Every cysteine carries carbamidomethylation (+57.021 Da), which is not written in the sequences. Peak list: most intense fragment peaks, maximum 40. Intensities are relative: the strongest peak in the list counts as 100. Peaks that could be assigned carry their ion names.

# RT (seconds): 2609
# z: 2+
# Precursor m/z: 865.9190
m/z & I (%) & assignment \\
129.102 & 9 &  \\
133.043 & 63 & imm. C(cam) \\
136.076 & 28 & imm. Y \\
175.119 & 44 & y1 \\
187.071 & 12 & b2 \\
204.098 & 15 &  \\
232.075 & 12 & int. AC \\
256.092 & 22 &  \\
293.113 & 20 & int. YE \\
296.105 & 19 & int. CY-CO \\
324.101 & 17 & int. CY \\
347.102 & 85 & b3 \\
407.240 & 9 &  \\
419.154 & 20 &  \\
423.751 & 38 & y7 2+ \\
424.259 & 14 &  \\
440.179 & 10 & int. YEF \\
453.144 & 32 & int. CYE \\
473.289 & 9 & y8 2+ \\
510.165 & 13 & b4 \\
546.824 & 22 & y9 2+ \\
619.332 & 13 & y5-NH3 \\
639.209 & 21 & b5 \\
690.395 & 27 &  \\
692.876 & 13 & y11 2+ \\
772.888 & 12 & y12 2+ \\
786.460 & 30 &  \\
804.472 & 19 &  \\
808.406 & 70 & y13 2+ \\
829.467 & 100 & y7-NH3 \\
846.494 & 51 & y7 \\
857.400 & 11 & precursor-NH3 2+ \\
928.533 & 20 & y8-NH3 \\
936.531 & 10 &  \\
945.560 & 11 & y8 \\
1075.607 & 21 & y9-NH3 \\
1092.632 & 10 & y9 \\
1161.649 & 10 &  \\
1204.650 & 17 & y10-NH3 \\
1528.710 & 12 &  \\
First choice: DACYEFVPLGRTFR
Confidence in the match: very high
Not ruled out: none close
Modified residues: only the fixed ones
Molecular formula: C78H115N21O22S
Calculated monoisotopic mass: 1729.8246 Da

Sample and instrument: Fragmentation = HCD. The peptides are synthetic standards.